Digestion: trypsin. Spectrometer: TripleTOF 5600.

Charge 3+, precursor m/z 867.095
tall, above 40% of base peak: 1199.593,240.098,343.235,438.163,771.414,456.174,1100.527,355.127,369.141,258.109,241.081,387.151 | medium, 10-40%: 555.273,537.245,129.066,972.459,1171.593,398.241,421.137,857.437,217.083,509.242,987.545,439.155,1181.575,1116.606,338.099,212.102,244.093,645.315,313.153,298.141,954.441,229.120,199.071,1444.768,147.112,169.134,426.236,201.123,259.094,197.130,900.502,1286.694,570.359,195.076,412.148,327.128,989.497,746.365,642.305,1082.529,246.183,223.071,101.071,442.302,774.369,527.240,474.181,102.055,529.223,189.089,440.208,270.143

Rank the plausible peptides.
- EQDTVEEQVPGTGLESSKDQVPVK (99%)

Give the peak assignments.
y1 (147.11), y2 (246.18), y3 (343.24), y4 (442.30), y5 (570.36), y8 (900.50), y9 (987.55), y10 (1116.61), y12 (1286.69), y14 (1444.77), y15 2+ (771.41), y22 2+ (1171.59), b2 (258.11), b4 (474.18), y7-H2O 2+ (398.24), b2-H2O (240.10), b2-NH3 (241.08), b3-H2O (355.13), b4-H2O (456.17), a1 (102.06), int. VP-CO (169.13), int. DT-CO (189.09), int. VP (197.13), int. DT-H2O (199.07), int. TV (201.12), int. DT (217.08), int. VE (229.12), int. QD (244.09), int. EE (259.09), int. PGTG (313.15), int. EEQ-H2O (369.14), int. EEQ (387.15), int. PGTGL (426.24), imm(Q) (101.07)

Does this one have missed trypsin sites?
1, on the C-terminal side of K18.